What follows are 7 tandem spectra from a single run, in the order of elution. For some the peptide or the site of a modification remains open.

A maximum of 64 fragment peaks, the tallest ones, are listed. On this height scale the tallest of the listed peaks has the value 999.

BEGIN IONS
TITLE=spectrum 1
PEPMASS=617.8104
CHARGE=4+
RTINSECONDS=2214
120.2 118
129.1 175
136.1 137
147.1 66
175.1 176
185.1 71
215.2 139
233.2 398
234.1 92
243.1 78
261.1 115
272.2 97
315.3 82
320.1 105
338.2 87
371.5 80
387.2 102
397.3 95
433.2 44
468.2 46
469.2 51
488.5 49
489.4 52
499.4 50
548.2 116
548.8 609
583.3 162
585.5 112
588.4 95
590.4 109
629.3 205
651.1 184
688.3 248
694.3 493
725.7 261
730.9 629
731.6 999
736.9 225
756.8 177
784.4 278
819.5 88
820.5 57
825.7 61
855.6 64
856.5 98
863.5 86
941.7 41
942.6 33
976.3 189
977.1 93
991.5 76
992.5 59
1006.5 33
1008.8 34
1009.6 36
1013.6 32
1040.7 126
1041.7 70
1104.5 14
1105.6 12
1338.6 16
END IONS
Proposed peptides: no peptide assigned

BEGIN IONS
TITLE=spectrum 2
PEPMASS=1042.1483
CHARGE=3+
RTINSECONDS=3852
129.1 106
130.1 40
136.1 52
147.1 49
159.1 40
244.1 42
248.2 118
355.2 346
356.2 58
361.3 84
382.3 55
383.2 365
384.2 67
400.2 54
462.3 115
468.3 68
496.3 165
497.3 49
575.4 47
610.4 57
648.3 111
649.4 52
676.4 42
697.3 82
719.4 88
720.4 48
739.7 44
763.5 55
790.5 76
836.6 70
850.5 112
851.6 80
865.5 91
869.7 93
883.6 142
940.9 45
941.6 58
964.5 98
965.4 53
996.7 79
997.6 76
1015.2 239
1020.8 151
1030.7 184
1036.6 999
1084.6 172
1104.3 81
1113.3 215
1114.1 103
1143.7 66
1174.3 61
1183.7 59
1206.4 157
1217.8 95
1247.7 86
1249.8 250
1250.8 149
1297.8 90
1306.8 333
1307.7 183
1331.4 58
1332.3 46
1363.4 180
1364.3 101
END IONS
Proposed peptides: no confident match

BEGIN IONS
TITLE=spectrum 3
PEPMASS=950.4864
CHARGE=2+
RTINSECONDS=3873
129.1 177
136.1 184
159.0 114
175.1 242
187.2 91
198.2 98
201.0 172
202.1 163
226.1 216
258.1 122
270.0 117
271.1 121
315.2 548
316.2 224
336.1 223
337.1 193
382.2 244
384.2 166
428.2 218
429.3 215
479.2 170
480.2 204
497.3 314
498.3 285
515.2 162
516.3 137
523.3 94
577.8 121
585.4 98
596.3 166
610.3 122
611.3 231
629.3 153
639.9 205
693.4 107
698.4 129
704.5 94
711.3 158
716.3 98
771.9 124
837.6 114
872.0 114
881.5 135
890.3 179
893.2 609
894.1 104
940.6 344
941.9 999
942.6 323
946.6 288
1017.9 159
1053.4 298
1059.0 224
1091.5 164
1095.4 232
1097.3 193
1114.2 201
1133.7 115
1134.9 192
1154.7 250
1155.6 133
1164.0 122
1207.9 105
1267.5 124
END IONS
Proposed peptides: unknown

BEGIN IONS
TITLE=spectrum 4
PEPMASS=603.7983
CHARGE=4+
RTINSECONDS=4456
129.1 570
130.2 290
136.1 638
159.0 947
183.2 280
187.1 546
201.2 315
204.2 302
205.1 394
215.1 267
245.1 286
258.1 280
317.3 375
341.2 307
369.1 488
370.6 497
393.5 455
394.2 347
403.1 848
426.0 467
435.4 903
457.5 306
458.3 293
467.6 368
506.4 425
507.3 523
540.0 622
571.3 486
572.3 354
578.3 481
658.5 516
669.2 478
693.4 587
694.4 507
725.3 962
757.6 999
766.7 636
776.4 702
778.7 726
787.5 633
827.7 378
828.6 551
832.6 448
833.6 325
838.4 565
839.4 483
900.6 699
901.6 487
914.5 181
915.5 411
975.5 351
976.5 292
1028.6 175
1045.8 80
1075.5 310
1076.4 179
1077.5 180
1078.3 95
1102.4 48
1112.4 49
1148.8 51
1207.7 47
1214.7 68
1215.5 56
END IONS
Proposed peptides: no peptide assigned

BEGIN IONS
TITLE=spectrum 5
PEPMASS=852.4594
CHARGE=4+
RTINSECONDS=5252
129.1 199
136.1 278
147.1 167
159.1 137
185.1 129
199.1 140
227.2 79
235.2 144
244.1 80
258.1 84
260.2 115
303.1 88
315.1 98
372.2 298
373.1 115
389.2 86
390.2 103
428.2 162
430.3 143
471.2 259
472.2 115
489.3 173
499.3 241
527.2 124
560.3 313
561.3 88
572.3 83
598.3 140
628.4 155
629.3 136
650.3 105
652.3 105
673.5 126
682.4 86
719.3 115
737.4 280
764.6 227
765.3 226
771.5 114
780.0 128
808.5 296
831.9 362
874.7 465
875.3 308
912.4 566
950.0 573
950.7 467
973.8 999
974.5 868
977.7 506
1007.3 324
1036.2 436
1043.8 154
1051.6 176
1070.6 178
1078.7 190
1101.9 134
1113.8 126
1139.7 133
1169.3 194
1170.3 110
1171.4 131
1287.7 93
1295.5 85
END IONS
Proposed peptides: no peptide assigned

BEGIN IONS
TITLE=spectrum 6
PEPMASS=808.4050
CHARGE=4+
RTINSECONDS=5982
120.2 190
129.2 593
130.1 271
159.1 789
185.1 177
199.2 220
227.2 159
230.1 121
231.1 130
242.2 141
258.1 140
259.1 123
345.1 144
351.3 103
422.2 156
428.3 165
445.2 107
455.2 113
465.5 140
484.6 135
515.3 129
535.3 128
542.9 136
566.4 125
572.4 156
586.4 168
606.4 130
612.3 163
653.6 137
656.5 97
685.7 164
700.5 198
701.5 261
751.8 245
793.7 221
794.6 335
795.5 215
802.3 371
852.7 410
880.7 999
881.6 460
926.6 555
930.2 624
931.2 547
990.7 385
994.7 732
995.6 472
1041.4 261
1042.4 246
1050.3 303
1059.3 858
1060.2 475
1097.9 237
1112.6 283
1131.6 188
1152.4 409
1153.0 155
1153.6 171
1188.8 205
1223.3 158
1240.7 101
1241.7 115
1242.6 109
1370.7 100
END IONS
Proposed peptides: not identified

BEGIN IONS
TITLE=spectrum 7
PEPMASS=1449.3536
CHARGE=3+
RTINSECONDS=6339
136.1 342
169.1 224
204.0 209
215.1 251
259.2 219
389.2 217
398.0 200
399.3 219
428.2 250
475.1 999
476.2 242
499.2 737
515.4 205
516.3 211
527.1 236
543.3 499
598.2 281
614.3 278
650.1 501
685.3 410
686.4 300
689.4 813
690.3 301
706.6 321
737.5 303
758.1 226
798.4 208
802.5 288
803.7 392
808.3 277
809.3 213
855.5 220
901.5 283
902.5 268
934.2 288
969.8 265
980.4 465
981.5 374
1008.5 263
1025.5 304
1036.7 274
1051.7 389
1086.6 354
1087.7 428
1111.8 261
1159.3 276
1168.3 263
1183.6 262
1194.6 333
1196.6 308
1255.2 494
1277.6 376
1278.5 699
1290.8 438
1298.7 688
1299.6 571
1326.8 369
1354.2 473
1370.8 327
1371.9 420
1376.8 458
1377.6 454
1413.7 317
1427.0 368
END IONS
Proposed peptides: not identified

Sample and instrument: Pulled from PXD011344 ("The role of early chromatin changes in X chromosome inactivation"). Source species: Mus musculus. Experimental condition: strain: TX1072 female embryonic stem cell line or derived clone; material: embryonic stem cell nuclear extract; extract: anti-FLAG immunoprecipitation, on-bead digest. Proteolytic enzyme: trypsin. The fragmentation method was HCD, and the measurements were made on Orbitrap Fusion. Fragment masses are of low resolution, good to about 0.5 m/z.